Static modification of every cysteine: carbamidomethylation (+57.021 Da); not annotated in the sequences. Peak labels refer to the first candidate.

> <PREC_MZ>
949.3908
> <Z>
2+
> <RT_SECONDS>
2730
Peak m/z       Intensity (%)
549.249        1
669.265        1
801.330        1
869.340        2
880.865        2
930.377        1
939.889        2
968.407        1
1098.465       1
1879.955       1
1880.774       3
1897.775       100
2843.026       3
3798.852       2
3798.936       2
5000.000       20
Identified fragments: y4+ (549.249), y6+ +HD (801.330), y7+ +E (930.377), y14++ (880.865), b5+ (669.265), b7+ +EA (869.340), b8+ +V (968.407), prec+ (1897.775)
First choice: HESWEEAVEHDMENR (fairly high, 90%)
Molecular formula: C78H112N24O30S
Precursor error: -1.4 ppm
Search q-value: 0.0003

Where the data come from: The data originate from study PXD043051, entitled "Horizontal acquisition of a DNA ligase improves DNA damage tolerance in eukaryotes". Sample from Adineta vaga. Sample conditions: material: whole animal soluble protein extract. Digestion protease: trypsin. The instrument in this experiment was timsTOF Pro.